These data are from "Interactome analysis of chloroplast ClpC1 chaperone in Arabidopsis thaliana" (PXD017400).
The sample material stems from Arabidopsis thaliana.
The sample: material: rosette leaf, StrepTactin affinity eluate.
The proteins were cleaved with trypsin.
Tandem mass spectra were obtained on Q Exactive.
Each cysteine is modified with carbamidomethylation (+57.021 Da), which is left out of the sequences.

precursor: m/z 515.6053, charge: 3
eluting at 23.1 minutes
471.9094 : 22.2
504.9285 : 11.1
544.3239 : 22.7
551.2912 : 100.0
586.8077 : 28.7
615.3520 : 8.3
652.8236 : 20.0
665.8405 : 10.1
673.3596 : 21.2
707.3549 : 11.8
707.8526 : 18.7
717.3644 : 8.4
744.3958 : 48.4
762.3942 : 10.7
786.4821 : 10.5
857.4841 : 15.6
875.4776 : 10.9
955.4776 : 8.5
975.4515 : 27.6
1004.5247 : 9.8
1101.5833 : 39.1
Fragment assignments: y10^2 (551.29) | y11^2 (586.81) | y13-H2O^2 (707.35) | y13-NH3^2 (707.85) | y7 (762.39) | y8 (875.48) | y9 (1004.52) | y10 (1101.58)
Call: LQMAPELEKETGAK - probable, 90%
Modified residues: none | Error: +1.6 ppm | Backbone bonds with an ion: 5 of 13 | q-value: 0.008 | Neutral mass: 1543.794 Da